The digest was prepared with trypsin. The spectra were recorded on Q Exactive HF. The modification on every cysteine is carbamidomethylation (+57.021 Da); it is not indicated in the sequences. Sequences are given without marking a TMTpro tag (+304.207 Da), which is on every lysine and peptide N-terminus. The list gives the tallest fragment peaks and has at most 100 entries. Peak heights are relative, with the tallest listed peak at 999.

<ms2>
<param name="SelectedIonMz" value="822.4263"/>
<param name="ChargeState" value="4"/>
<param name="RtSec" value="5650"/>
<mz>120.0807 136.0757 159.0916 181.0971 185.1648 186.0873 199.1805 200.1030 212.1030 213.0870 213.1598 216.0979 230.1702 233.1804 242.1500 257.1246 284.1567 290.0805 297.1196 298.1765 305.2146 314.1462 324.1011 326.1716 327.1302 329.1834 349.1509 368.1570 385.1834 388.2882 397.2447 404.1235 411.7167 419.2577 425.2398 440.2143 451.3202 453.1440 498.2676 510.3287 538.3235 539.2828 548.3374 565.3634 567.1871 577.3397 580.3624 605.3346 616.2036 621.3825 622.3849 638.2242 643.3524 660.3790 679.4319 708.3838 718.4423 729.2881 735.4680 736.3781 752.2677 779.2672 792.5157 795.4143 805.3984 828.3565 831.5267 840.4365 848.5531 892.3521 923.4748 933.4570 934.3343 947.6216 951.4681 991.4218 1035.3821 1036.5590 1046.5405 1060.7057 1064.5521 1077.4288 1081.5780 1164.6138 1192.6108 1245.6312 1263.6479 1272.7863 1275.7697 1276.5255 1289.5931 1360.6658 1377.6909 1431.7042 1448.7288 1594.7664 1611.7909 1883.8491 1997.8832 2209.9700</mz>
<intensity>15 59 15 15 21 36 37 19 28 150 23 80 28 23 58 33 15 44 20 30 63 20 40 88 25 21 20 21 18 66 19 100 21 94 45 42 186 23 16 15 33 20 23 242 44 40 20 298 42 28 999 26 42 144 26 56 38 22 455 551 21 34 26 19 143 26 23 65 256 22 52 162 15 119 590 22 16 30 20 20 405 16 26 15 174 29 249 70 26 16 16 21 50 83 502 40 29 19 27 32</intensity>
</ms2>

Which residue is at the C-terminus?
It is lysine (K).

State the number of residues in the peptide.
A total of 23 residues.

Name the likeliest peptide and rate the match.
#1 NWMSQLQANAYCENPDIVLIGNK - 99%

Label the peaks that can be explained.
y3	622.38
b5	951.47
b3	736.38
b10	1448.73
y4	735.47
b6	1064.55
b2	605.33
y5	848.55
b8	1263.65
y2	565.36
y1	451.32
b7	1192.61
b5-H2O	933.46
internal-PD	213.09
b4-H2O	805.40
y6	947.62
internal-CEN	404.12
b1	419.26
internal-PDI	326.17
b10-NH3	1431.70
internal-SQ	216.10
y9	1272.79
tag ion	305.21
imm(Y)	136.08
internal-QL	242.15
a3	708.38
a5	923.47
b9	1377.69
internal-PDIV	425.24
internal-YCEN	567.19
internal-CE	290.08
internal-NPDI	440.21
b11-NH3	1594.77
internal-YC	324.10
a2	577.34
y4-NH3	718.44
internal-AN	186.09
internal-ANA	257.12
internal-PDIVL	538.32
b16-NH3	2209.97
a6	1036.56
b11	1611.79
b8-H2O	1245.63
internal-NP	212.10
b14-NH3	1997.88
internal-NPD	327.13
y5-NH3	831.53
internal-YCE	453.14
internal-IV	213.16
y2-NH3	548.34
internal-SQL	329.18
internal-IV-CO	185.16
b9-NH3	1360.67
internal-QAN	314.15
internal-NAY	349.15
y7	1060.71
b6-H2O	1046.54
internal-QA	200.10
b13-NH3	1883.85
internal-QANA	385.18
imm(W)	159.09
a7	1164.61